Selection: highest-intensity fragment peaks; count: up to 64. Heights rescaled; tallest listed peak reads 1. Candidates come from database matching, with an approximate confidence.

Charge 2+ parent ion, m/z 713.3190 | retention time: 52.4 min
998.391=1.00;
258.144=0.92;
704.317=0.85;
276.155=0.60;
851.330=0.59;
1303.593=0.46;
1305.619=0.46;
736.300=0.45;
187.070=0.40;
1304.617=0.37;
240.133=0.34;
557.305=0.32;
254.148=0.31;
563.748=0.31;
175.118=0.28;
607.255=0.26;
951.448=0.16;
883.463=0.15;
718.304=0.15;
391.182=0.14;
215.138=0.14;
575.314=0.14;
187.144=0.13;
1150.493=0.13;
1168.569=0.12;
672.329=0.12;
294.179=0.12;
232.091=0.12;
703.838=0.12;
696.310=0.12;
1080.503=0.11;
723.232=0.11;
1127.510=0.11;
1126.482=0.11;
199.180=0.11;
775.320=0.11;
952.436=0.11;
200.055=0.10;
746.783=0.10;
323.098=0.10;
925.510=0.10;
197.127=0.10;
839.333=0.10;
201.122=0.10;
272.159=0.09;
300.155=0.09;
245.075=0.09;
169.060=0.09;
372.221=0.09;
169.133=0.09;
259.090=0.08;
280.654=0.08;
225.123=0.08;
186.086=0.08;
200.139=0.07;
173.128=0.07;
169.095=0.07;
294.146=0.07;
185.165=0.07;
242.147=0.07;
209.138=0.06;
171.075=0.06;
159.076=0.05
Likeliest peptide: EGLKFDESEDEK [99%]
PTMs: none
Calculated monoisotopic mass: 1424.6307 Da
Matched intensity: 53%
Bonds covered: 8 of 11
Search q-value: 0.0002
Marked peaks:
* 998.39 = y8
* 258.14 = y2-H2O
* 704.32 = precursor-H2O++
* 276.16 = y2
* 851.33 = y7
* 736.30 = y6
* 187.07 = b2
* 557.31 = b5-H2O
* 563.75 = y9++
* 607.26 = y5
* 391.18 = y3
* 575.31 = b5
* 1150.49 = b10
* 672.33 = b6-H2O
* 1126.48 = y9
* 272.16 = a3
* 300.16 = b3
* 245.08 = internal DE
* 169.06 = b2-H2O
* 159.08 = a2

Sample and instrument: Conditions of this sample: organism: marine phytoplankton community (marine metagenome); material: seawater particulate biomass on GFF filter; setting: coastal Antarctic surface ocean, shipboard incubation. Digestion enzyme: trypsin. The instrument was Orbitrap Fusion.